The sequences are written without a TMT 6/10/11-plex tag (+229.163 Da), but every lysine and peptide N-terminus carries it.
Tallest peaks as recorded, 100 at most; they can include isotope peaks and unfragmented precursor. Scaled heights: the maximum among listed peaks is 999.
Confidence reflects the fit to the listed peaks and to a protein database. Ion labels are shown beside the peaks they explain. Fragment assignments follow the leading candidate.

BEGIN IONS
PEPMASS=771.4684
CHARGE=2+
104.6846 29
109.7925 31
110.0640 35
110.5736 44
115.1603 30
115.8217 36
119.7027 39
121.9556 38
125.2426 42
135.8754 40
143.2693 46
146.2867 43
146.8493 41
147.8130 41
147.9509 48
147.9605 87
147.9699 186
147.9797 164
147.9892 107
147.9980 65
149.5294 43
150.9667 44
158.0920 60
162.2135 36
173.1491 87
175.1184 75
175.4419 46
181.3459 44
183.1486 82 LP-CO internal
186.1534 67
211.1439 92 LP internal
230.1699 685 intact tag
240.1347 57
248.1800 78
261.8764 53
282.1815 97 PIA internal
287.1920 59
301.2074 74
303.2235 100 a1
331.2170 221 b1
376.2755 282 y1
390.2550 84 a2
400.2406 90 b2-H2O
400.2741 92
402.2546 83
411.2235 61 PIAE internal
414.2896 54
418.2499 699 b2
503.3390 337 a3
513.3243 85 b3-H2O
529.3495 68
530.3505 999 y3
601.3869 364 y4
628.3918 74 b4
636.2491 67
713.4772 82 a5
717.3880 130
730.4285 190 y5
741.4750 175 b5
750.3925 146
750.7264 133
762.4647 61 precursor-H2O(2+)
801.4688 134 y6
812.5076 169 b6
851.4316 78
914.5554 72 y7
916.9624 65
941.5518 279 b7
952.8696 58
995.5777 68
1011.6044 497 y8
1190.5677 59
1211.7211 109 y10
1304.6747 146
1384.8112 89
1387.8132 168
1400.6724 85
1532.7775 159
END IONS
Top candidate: TSLPIAEAPGK
Probability correct: 99%
PTMs: only the fixed ones
Chemical formula: C64[13C]8H122N14[15N]2O20
Precursor error: -0.5 ppm
Bonds covered: 9 of 10
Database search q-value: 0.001
Source protein: SEC24 homolog C, COPII coat complex component (SEC24C, A0A8P0NGQ2)
Species: Canis lupus
Termini: one end was not made by the enzyme

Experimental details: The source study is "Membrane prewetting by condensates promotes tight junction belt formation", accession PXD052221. organism=Canis lupus familiaris. Time-resolved APEX2 proximity proteomics of ZO-1 in MDCK-II cells after a calcium switch, to follow how tight junction composition changes during belt assembly. Samples are compared with the calcium-depleted state (time zero) using TMT10plex labelling. Conditions of this sample: strain: MDCK-II. Proteolysis: trypsin. Source instrument: Orbitrap Fusion Lumos.